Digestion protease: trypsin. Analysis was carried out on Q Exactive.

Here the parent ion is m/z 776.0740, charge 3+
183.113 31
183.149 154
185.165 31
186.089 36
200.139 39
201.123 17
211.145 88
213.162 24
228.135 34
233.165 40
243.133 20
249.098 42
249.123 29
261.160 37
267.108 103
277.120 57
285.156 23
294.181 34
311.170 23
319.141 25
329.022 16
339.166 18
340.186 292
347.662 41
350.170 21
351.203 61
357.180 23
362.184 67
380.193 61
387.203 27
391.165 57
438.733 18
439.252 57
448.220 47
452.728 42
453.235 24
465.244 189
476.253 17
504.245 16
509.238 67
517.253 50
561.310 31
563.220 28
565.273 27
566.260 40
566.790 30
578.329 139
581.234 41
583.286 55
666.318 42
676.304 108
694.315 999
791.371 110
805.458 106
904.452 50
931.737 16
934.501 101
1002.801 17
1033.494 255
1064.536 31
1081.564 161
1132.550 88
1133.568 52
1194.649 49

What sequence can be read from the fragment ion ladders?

Charge 3+ and m/z 776.0740 put the neutral mass of the precursor at 2325.200 Da.

For the y series, read from the C-terminus and start from water plus a proton (19.018):
y2 294.181: +275.163 = maybe F + K; order not shown
y3 351.203: +57.022 = G
y4 465.244: +114.041 = N
y5 578.329: +113.085 = L/I
y7 805.458: +227.129 = maybe A + R, or L/I + N, or Q + V; order not shown
y8 934.501: +129.043 = E
y9 1081.564: +147.063 = F
y10 1194.649: +113.085 = L/I
Going from the last y ion to the whole peptide (MH+): 1131.56 = an open gap

Series: b; read from: N-terminus; start: a proton (1.007):
b2 267.108: +266.101 = maybe E + H; order not shown
b3 380.193: +113.085 = L/I
b4 509.238: +129.045 = E
b5 566.260: +57.022 = G
b6 694.315: +128.055 = Q
b7 791.371: +97.056 = P
b8 904.452: +113.081 = L/I
b9 1033.494: +129.042 = E
b10 1132.550: +99.056 = V

These steps get as far as [266.101]LEGQPLEVLFE[227.129]LNG[275.163], leaving the gaps open. L is written for L/I.

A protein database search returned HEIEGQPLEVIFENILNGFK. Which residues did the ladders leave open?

Gap 266.101 -> HE (266.102)
Gap 227.129 -> NI (227.127)
Gap 275.163 -> FK (275.163)
Its calculated mass is 2325.200 Da, and the precursor gives 2325.200.

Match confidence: 0.99
Fragment matches: 694.315 [b6], 340.186 [internal-PLE], 1033.494 [b9], 465.244 [y4], 1081.564 [y9], 183.149 [internal-PL-CO], 578.329 [y5], 791.371 [b7], 676.304 [b6-H2O], 805.458 [y7], 267.108 [b2], 934.501 [y8], 211.145 [internal-PL], 1132.550 [b10], 362.184 [b3-H2O], 509.238 [b4], 351.203 [y3], 380.193 [b3], 391.165 [internal-FEN], 439.252 [internal-PLEV], 277.120 [internal-FE], 517.253 [b9++], 904.452 [b8], 1194.649 [y10], 448.220 [y4-NH3], 452.728 [b8++], 666.318 [a6], 249.098 [b2-H2O], 347.662 [b6++], 566.260 [b5], 233.165 [internal-IF-CO], 200.139 [internal-NI-CO], 261.160 [internal-IF], 186.089 [internal-GQ], 228.135 [internal-NI], 294.181 [y2], 185.165 [internal-VI-CO], 1064.536 [y9-NH3], 561.310 [y5-NH3], 566.790 [b10++], 249.123 [internal-FE-CO], 319.141 [internal-NGF], 213.162 [internal-VI], 285.156 [internal-LNG], 357.180 [internal-ENI], 243.133 [internal-EI], 339.166 [internal-ENI-H2O], 504.245 [internal-IFEN]